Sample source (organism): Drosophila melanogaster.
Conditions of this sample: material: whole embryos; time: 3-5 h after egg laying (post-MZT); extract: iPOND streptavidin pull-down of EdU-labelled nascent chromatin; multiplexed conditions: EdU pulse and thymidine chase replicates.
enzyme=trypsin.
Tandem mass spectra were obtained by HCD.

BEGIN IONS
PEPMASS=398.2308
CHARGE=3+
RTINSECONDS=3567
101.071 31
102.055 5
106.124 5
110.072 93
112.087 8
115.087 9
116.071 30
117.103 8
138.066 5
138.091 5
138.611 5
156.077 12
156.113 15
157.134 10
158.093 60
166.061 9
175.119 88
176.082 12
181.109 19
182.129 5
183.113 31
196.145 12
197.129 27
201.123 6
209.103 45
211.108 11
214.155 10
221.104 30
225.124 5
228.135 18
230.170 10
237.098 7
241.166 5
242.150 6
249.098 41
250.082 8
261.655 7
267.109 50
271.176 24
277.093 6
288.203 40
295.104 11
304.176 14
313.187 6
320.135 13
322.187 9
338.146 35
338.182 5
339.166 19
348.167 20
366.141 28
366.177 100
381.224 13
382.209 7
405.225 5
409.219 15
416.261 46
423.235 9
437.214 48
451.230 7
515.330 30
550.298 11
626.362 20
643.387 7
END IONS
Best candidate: VEHAIQVQLR
Estimated confidence: 99%
Modifications: none
Calculated monoisotopic mass: 1191.6724 Da
Bond coverage: 7 of 9
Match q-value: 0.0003
Ion assignments:
* 101.07 = Imm-Q
* 102.06 = Imm-E
* 110.07 = Imm-H
* 112.09 = Imm-R-NH3
* 158.09 = y1-NH3+
* 175.12 = y1+
* 181.11 = int. HA-CO
* 201.12 = a2+
* 209.10 = int. HA
* 211.11 = b2-H2O+
* 214.16 = int. IQ-CO
* 228.14 = int. QV
* 242.15 = int. IQ
* 249.10 = int. EH-H2O
* 267.11 = int. EH
* 271.18 = y2-NH3+
* 288.20 = y2+
* 313.19 = int. AIQ
* 320.14 = int. EHA-H2O
* 322.19 = int. HAI
* 338.15 = int. EHA
* 338.18 = a3+
* 348.17 = b3-H2O+
* 366.18 = b3+
* 409.22 = a4+
* 416.26 = y3+
* 437.21 = b4+
* 451.23 = int. EHAI
* 515.33 = y4+
* 550.30 = b5+
* 626.36 = y5-NH3+
* 643.39 = y5+